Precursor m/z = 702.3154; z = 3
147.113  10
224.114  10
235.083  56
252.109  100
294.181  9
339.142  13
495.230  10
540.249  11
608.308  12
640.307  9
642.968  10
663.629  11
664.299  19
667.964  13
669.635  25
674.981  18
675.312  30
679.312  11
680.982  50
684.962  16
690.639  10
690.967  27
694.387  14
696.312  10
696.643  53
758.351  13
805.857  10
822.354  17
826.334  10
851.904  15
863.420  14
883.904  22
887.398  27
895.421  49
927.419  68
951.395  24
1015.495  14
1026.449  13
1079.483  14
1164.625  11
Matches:
- NHSGVSEDSLKEFSM(+15.99)M(+15.99)FK: confident, 99%
Elemental formula: C89H137N23O32S2
Error: +0.1 ppm
Share of listed intensity explained: 76%
Cleavages seen: 10 of 17
From protein: Spectrin alpha chain (alpha-Spec, P13395)
Observed mass: 2103.924 Da
Residues whose order the peaks leave open: G4-V5, S6-D8, S9-L10, F13-M16
Annotated peaks:
mz,ion
147.113,y1
294.181,y2
822.354,y6
951.395,y7
1079.483,y8
540.249,y8²⁺
640.307,y10²⁺
805.857,y13²⁺
883.904,y15²⁺
927.419,y16²⁺
664.299,y17³⁺
252.109,b2
339.142,b3
495.230,b5
826.334,b8
1026.449,b10
758.351,y6-CH4SO
887.398,y7-CH4SO
1015.495,y8-CH4SO
608.308,y10-CH4SO²⁺
851.904,y15-CH4SO²⁺
895.421,y16-CH4SO²⁺
235.083,b2-NH3
224.114,a2
680.982,parent-CH4SO³⁺
696.312,parent-H2O³⁺
696.643,parent-NH3³⁺

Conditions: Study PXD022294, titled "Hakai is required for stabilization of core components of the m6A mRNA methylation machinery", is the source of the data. Organism: Drosophila melanogaster. Recorded for this sample: strain: S2R+; material: cells; genotype: control knockdown (lacZ dsRNA). Proteins were subjected to digestion with trypsin. Instrument: Q Exactive Plus, HCD.